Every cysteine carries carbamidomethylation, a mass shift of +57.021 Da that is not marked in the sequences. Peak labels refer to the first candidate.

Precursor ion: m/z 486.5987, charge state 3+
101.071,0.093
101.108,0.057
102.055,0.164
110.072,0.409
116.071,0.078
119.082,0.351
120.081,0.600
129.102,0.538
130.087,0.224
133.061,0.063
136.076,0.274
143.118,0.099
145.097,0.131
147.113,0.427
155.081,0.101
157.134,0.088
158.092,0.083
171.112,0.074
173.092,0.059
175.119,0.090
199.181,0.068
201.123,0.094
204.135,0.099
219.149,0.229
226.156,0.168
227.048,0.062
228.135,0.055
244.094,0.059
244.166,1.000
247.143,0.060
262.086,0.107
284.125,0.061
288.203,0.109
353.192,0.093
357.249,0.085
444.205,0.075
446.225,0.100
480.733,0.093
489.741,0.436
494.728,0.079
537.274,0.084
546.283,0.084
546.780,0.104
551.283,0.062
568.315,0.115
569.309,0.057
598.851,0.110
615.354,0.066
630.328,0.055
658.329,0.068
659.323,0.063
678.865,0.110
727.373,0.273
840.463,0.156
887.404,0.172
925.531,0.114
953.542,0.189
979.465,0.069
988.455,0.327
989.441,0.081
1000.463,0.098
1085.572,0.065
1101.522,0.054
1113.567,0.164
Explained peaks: 147.113 -> y1+ +K, 244.166 -> y2+ +P, 357.249 -> y3+ +I, 598.851 -> y10++, 678.865 -> y11++ +C, 262.086 -> b2+ +TC, 630.328 -> b5+ +LRV, 988.455 -> b8+ +END, 494.728 -> b8++, 1101.522 -> b9+ +I, 129.102 -> y1-H2O+, 130.087 -> y1-NH3+, 226.156 -> y2-H2O+, 101.108 -> Imm-K, 102.055 -> Imm-E
Shortlist:
#1 TCLRVENDIIPK (high)
Modifications: only the fixed ones
Formula: C62H108N18O20S
Calculated mass: 1456.7708 Da
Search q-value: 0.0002
Organism: Anaerostipes caccae

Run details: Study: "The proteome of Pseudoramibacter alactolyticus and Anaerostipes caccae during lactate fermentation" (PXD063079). Species listed for the study: Anaerostipes caccae and Pseudoramibacter alactolyticus. Sample details: material: cells; time: mid-exponential phase. The sample was digested using trypsin. These are HCD spectra acquired on Q Exactive.